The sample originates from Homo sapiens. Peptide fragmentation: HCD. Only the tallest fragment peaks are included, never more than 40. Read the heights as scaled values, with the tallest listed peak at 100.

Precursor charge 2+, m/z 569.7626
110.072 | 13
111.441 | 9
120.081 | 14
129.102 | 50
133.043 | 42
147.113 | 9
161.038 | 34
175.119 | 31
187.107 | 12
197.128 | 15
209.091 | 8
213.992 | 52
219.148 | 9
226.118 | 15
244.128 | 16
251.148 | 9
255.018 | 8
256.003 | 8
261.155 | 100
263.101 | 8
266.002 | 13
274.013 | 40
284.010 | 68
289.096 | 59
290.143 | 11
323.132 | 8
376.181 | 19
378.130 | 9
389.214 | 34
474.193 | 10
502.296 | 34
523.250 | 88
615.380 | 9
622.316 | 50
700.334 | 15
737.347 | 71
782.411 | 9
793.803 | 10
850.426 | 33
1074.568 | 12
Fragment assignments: 147.113 -> y(1), 261.155 -> y(2), 376.181 -> y(3), 523.250 -> y(4), 622.316 -> y(5), 737.347 -> y(6), 850.426 -> y(7), 289.096 -> b(2), 129.102 -> y(1)-H2O, 244.128 -> y(2)-NH3, 133.043 -> a(1), 263.101 -> internal-FD, 120.081 -> immonium F
First choice: C[+57.0215]QLDVFDNK
Certainty: 99%
Molecular formula: C48H75N13O17S
Calculated monoisotopic mass: 1137.5125 Da
Intensity explained: 53%
Backbone bonds with an ion: 7 of 8
Source protein: Putative ankyrin repeat domain-containing protein 26-like protein (ANKRD26P1, Q6NSI1)
Location: 107-115
Organism: Homo sapiens
Observed mass: 1137.511 Da
Order taken from the database: C1-Q2